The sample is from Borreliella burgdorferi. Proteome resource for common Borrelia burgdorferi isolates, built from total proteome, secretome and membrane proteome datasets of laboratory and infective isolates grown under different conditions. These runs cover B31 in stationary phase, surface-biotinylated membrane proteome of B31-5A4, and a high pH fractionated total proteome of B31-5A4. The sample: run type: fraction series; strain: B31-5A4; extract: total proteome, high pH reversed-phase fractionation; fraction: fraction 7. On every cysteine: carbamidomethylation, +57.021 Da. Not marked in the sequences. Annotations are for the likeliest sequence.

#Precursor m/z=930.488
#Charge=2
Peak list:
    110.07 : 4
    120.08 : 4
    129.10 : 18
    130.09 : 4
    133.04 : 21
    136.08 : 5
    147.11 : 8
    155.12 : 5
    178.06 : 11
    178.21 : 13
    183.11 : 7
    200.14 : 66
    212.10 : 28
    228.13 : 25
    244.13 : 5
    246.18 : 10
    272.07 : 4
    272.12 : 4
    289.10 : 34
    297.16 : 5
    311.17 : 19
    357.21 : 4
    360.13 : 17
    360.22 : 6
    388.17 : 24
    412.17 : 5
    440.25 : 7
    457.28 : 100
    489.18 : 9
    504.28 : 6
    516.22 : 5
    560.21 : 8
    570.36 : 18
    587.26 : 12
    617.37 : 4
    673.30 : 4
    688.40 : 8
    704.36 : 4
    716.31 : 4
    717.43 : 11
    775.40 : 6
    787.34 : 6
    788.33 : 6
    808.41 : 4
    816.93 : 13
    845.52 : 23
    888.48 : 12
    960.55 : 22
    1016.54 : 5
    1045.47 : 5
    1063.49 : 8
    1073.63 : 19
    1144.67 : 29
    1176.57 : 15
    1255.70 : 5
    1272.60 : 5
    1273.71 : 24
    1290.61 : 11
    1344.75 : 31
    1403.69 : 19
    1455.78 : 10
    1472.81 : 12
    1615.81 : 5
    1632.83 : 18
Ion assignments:
147.11	y1 +K
246.18	y2 +V
360.22	y3 +N
457.28	y4 +P
570.36	y5 +L
717.43	y6 +F
845.52	y7 +K
960.55	y8 +D
1073.63	y9 +L
1144.67	y10 +A
1273.71	y11 +E
1344.75	y12 +A
1472.81	y13 +Q
1632.83	y14 +C
816.93	y14++
228.13	b2 +NI
388.17	b3 +C
516.22	b4 +Q
587.26	b5 +A
716.31	b6 +E
787.34	b7 +A
1290.61	b11
1403.69	b12 +L
129.10	y1-H2O
130.09	y1-NH3
440.25	y4-NH3
1255.70	y11-H2O
1455.78	y13-NH3
1615.81	y14-NH3
808.41	y14-NH3++
1272.60	b11-H2O
200.14	a2
212.10	int PN
244.13	int DK
272.12	int AEA
289.10	int CQ
311.17	int PNV
357.21	int LDK
360.13	int CQA
489.18	int CQAE
504.28	int LDKF
120.08	F immonium
133.04	C(cam) immonium
788.33	b7 M+1
Possible peptides:
* NICQAEALDKFLPNVK, 99%
Mods: only the fixed ones; Elemental formula: C82H134N22O25S; Monoisotopic mass: 1858.9611 Da; Share of listed intensity explained: 84%; Cleavages seen: 14 of 15; Order not fixed by the main ion series: N1-I2